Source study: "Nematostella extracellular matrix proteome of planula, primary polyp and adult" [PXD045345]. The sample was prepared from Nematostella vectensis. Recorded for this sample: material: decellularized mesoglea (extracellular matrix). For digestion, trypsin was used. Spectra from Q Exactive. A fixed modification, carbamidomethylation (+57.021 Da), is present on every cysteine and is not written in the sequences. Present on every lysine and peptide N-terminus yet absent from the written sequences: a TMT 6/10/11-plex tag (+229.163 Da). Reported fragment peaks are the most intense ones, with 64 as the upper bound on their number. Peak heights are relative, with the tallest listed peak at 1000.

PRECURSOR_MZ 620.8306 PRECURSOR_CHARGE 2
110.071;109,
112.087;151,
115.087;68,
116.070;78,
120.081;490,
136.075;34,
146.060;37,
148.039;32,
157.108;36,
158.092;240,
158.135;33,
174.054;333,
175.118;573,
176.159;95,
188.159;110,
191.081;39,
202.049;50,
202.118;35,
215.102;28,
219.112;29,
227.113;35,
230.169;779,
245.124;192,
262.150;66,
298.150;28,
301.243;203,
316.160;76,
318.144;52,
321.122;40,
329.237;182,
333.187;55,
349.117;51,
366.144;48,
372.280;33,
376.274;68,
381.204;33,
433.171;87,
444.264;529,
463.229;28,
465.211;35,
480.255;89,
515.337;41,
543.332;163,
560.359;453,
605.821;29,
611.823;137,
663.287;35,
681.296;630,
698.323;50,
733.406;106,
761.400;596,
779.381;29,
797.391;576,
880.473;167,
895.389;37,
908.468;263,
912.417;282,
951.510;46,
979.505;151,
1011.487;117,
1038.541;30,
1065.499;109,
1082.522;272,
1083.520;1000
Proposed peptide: VDVW[Dioxidation]FASR - fairly confident
Mods: dioxidation on W4
Precursor error: +1.3 ppm
Share of listed intensity explained: 68%
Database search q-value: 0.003
Protein: Large ribosomal subunit protein uL6 (NEMVEDRAFT_v1g242566, A7S3C2)
Protein's organism: Nematostella vectensis
Stretches of unproven order: none
What each peak is: {"112.087": "immonium R-NH3", "120.081": "immonium F", "157.108": "y1-H2O", "158.092": "y1-NH3", "175.118": "y1", "215.102": "internal DV", "219.112": "internal FA", "230.169": "cleaved tag", "245.124": "y2-NH3", "262.150": "y2", "301.243": "a1", "316.160": "y3-NH3", "318.144": "internal VW[Dioxidation]", "329.237": "b1", "333.187": "y3", "366.144": "internal W[Dioxidation]F", "433.171": "internal DVW[Dioxidation]", "444.264": "b2", "463.229": "y4-NH3", "465.211": "internal VW[Dioxidation]F", "480.255": "y4", "515.337": "a3", "543.332": "b3", "611.823": "precursor-H2O^2", "681.296": "y5-NH3", "698.323": "y5", "733.406": "a4", "761.400": "b4", "779.381": "y6-H2O", "797.391": "y6", "880.473": "a5", "895.389": "y7-NH3", "908.468": "b5", "912.417": "y7", "951.510": "a6", "979.505": "b6"}